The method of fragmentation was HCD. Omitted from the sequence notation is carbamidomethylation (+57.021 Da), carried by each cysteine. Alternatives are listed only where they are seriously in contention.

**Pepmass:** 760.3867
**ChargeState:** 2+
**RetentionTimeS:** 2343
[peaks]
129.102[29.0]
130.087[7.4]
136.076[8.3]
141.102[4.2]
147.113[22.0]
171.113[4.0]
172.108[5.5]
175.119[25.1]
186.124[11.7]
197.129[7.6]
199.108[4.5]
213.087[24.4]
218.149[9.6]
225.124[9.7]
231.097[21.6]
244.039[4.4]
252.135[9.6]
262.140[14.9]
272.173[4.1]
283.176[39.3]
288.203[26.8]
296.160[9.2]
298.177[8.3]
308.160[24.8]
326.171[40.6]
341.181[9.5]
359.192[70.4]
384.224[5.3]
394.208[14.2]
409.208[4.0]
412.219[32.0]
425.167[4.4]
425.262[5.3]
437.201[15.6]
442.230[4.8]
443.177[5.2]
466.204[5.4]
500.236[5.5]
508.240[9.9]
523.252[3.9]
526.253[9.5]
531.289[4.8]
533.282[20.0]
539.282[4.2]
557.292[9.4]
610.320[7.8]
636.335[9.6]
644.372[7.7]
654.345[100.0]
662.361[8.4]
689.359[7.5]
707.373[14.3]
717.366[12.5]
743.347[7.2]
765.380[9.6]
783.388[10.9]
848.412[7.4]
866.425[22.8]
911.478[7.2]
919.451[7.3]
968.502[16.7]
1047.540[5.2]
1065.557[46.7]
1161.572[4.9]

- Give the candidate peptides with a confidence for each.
  (-17.03)-QLTEPGKEPPTPDK
ID confidence: 0.99

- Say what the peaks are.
  - 129.10: y1-H2O
- 130.09: y1-NH3
- 147.11: y1
- 171.11: internal PT-CO
- 186.12: internal GK
- 197.13: a2
- 199.11: internal PT
- 213.09: internal PD
- 225.12: b2
- 231.10: internal TE
- 262.14: y2
- 283.18: internal PGK
- 296.16: internal PPT
- 298.18: a3
- 308.16: b3-H2O
- 326.17: b3
- 341.18: y3-H2O
- 359.19: y3
- 412.22: internal EPGK
- 437.20: b4-H2O
- 442.23: y4-H2O
- 508.24: internal PPTPD
- 533.28: y10²⁺
- 539.28: y5-H2O
- 557.29: y5
- 636.34: y6-H2O
- 654.35: y6
- 765.38: y7-H2O
- 783.39: y7
- 848.41: b8-H2O
- 866.43: b8
- 911.48: y8
- 968.50: y9
- 1047.54: y10-H2O
- 1065.56: y10
- 1161.57: b11

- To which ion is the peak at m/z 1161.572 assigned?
  The peak at m/z 1161.572 is the ion b11, which here means the first 11 residues (QLTEPGKEPPT), charge 1+.

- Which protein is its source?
  Protein ERGIC-53 (LMAN1, P49257), residues 266 to 279.

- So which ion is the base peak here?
  The peak at m/z 654.345 is the ion y6, which here means the last 6 residues (PPTPDK), charge 1+.